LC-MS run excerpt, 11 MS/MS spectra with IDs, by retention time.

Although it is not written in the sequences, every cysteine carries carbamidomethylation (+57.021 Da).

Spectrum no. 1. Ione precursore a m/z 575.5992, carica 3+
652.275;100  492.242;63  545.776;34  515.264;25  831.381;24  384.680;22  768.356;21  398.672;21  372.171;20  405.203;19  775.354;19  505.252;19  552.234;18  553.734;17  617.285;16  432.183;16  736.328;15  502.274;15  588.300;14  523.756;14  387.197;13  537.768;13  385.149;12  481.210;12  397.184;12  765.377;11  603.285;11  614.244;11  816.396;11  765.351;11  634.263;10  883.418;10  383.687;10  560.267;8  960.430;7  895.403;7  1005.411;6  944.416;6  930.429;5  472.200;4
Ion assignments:
y3	405.20
y4	492.24
y5	652.28
y6	765.35
b7	831.38
b8	960.43
b10++	617.29
y3-H2O	387.20
y5-H2O	634.26
y8-H2O	1005.41
b8-NH3++	472.20
Proposed sequence: KDKSNEEELCSETR - 90%

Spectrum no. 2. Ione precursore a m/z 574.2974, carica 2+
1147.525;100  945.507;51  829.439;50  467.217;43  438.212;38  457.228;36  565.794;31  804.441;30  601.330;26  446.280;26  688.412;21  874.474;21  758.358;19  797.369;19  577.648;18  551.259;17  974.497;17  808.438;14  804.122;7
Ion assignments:
y4	446.28
y6	688.41
y8	874.47
y9	945.51
prec-NH3++	565.79
Proposed sequence: AMAADNKTIGR - 90%

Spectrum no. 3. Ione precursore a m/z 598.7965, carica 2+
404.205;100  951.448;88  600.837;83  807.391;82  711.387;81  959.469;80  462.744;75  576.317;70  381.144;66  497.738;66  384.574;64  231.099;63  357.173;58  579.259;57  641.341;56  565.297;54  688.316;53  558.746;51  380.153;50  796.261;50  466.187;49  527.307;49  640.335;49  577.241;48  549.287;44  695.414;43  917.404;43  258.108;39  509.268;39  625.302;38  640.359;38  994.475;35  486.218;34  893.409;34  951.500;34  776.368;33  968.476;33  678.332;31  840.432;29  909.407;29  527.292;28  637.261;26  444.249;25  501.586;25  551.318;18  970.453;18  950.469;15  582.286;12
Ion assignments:
y6	640.34
y7	711.39
y8	840.43
y9	968.48
b3	357.17
b4	486.22
y5-NH3	509.27
y9-H2O	950.47
y9-NH3	951.45
Proposed sequence: DIQEANPNAPK - 90%

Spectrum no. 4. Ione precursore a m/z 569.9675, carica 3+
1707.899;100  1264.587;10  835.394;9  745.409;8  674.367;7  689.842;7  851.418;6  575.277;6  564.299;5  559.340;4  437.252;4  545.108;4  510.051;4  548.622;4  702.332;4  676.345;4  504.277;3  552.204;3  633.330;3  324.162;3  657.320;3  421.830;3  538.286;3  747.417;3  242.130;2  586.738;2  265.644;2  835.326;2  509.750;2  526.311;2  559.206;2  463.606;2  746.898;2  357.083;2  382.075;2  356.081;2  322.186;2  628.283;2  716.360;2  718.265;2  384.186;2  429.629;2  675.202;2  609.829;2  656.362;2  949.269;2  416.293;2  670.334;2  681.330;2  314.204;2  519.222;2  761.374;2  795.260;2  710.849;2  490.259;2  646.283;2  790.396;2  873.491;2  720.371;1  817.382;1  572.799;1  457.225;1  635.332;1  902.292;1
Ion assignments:
y5	559.34
y6	674.37
y7	745.41
y8	873.49
y8++	437.25
y10++	538.29
b5	633.33
b6	720.37
b7	835.39
b10++	575.28
b11	1264.59
y3-NH3	314.20
y6-H2O	656.36
b7-H2O	817.38
prec-NH3+++	564.30
int(DDLI)	457.23
Proposed sequence: ITRFDSDKADDLIAK - 99%

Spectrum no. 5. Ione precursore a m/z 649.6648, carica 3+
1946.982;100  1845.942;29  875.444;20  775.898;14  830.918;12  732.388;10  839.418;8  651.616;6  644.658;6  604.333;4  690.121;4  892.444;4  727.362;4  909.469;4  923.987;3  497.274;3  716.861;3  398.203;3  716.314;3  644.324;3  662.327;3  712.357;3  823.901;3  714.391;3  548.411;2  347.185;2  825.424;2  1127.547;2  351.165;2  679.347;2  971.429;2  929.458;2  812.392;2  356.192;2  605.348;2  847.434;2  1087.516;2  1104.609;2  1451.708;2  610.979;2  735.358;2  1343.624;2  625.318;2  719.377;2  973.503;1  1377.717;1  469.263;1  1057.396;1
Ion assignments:
y6	604.33
y7	732.39
y15++	839.42
y17	1845.94
b4	398.20
b5	497.27
b8	825.42
b10	1087.52
y7-H2O	714.39
y13-H2O++	716.86
y15-NH3++	830.92
b7-NH3	679.35
b17-NH3++	892.44
prec	1946.98
int(QVQ)	356.19
Proposed sequence: TPAQVQAEFDKQGLSAEK - 90%

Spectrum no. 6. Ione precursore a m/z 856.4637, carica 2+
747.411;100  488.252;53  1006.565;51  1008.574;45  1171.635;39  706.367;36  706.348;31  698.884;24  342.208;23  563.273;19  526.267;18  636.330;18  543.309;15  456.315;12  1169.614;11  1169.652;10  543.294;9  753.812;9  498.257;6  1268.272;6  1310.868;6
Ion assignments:
y4	456.32
y9	1006.57
y10	1169.61
y12++	698.88
y13++	747.41
b5	543.29
b6	706.35
b5-NH3	526.27
int(PQVY)	488.25
Proposed sequence: FAPQVYPTSQHPIVK - 90%

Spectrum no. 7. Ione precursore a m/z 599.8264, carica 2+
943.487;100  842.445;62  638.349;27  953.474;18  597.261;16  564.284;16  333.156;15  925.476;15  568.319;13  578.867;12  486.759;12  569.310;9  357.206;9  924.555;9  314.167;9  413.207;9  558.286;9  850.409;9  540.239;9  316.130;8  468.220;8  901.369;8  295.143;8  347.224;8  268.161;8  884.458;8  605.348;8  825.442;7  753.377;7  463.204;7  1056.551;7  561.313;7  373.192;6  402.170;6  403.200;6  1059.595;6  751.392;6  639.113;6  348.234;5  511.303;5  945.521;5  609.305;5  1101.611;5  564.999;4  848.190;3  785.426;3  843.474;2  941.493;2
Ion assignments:
y3	347.22
y6	638.35
y7	785.43
y8	842.45
y9	943.49
b6	561.31
y8-NH3++	413.21
y9-H2O	925.48
int(GFAG)	333.16
Proposed sequence: AAITGFAGYISK - 90%

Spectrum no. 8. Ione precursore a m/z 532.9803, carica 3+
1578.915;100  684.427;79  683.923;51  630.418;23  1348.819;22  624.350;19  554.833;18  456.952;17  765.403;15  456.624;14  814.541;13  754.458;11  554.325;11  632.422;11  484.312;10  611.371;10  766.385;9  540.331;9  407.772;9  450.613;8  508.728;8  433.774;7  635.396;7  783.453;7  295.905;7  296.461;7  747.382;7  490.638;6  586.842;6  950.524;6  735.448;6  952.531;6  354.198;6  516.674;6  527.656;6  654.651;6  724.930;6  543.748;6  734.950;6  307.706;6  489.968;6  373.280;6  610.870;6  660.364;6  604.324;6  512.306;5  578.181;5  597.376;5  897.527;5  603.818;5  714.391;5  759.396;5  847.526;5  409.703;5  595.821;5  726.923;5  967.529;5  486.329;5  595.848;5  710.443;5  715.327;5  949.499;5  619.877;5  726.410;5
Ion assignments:
y3	373.28
y5	630.42
y7	814.54
y7++	407.77
y11++	635.40
y12++	683.92
y13+++	489.97
b9	967.53
y4-H2O	484.31
y12-H2O	1348.82
b9-H2O	949.50
b11-NH3++	604.32
b12-H2O++	660.36
int(PARLDA)	624.35
y12++ isotope	684.43
Proposed sequence: ETPARLDAIKEILK - 90%

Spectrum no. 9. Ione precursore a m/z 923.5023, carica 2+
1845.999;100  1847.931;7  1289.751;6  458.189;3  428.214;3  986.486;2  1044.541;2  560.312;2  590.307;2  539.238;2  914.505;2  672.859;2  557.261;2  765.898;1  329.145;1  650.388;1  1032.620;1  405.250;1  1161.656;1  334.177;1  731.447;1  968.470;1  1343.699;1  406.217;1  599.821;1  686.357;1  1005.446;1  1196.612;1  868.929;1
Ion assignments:
y6	650.39
y10	1032.62
y11	1161.66
y12	1289.75
b5	458.19
b6	557.26
b10	986.49
b12	1196.61
b13	1343.70
b6-H2O	539.24
b10-H2O	968.47
b12-NH3++	590.31
prec-H2O++	914.51
prec	1846.00
Proposed sequence: AAEDAVKEATPIFVSAVK - 90%

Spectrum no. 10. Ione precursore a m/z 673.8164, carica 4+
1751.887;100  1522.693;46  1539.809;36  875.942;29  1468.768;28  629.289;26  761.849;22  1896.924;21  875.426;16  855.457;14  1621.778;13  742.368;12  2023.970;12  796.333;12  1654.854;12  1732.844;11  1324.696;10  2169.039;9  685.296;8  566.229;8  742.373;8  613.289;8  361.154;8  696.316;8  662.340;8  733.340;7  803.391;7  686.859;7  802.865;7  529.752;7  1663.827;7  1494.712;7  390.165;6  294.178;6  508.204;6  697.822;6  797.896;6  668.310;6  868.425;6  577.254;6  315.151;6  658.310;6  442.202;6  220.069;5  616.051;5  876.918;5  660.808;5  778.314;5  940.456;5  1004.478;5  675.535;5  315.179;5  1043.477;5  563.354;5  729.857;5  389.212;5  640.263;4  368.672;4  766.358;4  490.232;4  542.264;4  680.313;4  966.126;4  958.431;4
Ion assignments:
y4	542.26
y5	629.29
y5++	315.15
y6	742.37
y7	855.46
y11++	662.34
y15++	875.43
y16	1896.92
y19	2169.04
b3	361.15
b7	796.33
b12++	685.30
y15-NH3	1732.84
y16-NH3++	940.46
y17-NH3++	1004.48
b7-H2O	778.31
Proposed sequence: CSLYGSQFSMAHPEIELLSEHEK - 90%

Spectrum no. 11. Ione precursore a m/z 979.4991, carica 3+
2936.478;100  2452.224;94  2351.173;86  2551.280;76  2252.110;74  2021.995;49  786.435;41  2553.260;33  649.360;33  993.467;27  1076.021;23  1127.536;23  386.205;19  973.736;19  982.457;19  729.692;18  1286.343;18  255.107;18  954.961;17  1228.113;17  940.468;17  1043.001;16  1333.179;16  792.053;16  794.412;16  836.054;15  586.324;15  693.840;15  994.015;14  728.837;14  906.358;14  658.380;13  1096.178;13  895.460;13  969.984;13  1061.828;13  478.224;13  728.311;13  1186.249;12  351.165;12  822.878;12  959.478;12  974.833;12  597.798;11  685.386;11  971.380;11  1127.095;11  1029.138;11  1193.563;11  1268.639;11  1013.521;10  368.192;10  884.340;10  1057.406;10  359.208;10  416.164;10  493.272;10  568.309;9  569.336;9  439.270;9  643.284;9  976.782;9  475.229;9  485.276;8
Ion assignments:
y17++	954.96
y18	2022.00
y19++	1076.02
y20	2252.11
y21	2351.17
y22	2452.22
y23	2551.28
b5	386.21
b6	485.28
b7	586.32
b8	685.39
b9	786.44
y5-NH3	649.36
b4-H2O	255.11
b5-H2O	368.19
b7-H2O	568.31
prec	2936.48
Proposed sequence: GAGSIVTVTEIDPICALQAAMDGYEVKK - 90%

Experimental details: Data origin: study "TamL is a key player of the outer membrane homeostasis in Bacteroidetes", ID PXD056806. The specimen is from Flavobacterium johnsoniae. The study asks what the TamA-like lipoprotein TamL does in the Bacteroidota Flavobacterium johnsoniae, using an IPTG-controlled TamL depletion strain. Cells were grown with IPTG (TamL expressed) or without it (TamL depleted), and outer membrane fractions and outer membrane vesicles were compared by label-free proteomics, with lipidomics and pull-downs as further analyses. Sample conditions: medium: CYE medium. The digest was prepared with trypsin. What were the spectra measured on? timsTOF Pro.